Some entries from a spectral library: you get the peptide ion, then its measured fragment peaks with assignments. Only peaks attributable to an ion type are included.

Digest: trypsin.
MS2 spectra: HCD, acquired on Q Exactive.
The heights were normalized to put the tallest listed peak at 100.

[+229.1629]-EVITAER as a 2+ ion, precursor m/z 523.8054
102.056	14 imm. E
112.087	11 imm. R-17
158.093	15 y1-17
175.119	75 y1
230.171	100 tag ion
287.136	7 y2-17
331.219	12 a1
359.214	26 b1
430.289	4 a2
458.282	22 b2
476.248	5 y4
571.368	14 b3
589.333	7 y5
654.403	9 b4-18
672.417	19 b4
688.400	12 y6
725.442	4 b5-18
743.452	12 b5
Conf.: 99%

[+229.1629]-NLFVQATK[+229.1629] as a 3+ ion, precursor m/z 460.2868
101.071	20 imm. Q
120.081	100 imm. F
228.134	4 int(VQ)
230.170	40 tag ion
239.165	2 y2^2+
316.218	4 a1
329.707	5 y4-18^2+
344.213	37 b1
376.275	39 y1
429.302	19 a2
457.297	71 b2
477.323	30 y2
530.350	5 y3-18
548.360	25 y3
576.370	9 a3
604.365	57 b3
658.407	3 y4-18
659.392	9 y4-17
675.439	3 a4
676.417	6 y4
703.434	13 b4
Conf.: 99%

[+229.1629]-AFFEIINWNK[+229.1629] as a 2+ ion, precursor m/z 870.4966
102.055	4 imm. E
120.081	24 imm. F
159.091	7 imm. W
230.170	100 tag ion
273.212	15 a1
301.207	32 b1
376.275	33 y1
420.281	7 a2
424.186	3 int(FFE)
448.275	20 b2
490.318	15 y2
567.348	5 a3
595.344	11 b3
676.398	8 y3
696.391	6 a4
724.387	33 b4
790.440	16 y4
809.475	5 a5
837.470	19 b5
861.984	5 precursor-17^2+
903.525	13 y5
950.558	9 b6
1016.612	6 y6
1064.598	8 b7
1145.653	4 y7
1292.719	4 y8
1439.789	4 y9
Conf.: 99%